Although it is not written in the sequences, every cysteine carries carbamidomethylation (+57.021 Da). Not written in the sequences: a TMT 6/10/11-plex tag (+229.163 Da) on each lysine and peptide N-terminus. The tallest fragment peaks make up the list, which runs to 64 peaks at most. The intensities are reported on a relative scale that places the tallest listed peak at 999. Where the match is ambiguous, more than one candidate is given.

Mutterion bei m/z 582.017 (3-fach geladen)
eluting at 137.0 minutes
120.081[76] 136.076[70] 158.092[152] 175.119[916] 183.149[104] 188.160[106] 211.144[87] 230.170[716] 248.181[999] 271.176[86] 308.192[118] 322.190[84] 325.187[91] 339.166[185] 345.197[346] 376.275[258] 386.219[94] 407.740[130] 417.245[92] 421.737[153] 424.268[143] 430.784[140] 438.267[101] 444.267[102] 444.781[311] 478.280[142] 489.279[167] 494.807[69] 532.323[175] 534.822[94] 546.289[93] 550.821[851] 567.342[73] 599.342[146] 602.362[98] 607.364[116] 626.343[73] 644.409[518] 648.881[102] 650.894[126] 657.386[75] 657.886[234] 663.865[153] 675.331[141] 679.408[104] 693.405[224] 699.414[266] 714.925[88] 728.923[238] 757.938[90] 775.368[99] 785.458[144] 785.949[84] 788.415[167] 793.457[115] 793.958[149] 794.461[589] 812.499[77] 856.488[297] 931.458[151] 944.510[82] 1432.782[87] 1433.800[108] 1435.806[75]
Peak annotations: 175.119 y_1+; 550.821 b_6++; 230.170 whole tag; 644.409 y_6+; 345.197 b_1+; 444.781 b_4++; 856.488 y_8+; 728.923 b_10++; 657.886 b_8++; 693.405 b_9++; 158.092 y_1-NH3+; 650.894 y_10++; 607.364 b_7++; 444.267 b_2+; 648.881 b_8-H2O++; 271.176 y_2-NH3+
Interpretation: DVSKPDLTAALR (confidence 0.99)
Intensity explained: 43%
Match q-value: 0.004
Protein: Vimentin (VIM, P08670)
Location: 259-270
Protein's organism: Homo sapiens
Peptide ends: one end was not made by the enzyme

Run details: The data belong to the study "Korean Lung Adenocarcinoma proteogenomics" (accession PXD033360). Material from Homo sapiens was analysed. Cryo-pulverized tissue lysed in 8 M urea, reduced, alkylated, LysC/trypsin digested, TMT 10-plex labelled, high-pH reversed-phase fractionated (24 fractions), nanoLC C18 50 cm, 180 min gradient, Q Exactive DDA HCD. Sample details: material: lung tissue; clinical group: never-smoker lung adenocarcinoma without EGFR or ALK alteration; extract: tryptic peptides, high-pH reversed-phase fraction, global proteome; fraction: 9. The proteins underwent trypsin digestion. Acquired on Q Exactive with HCD.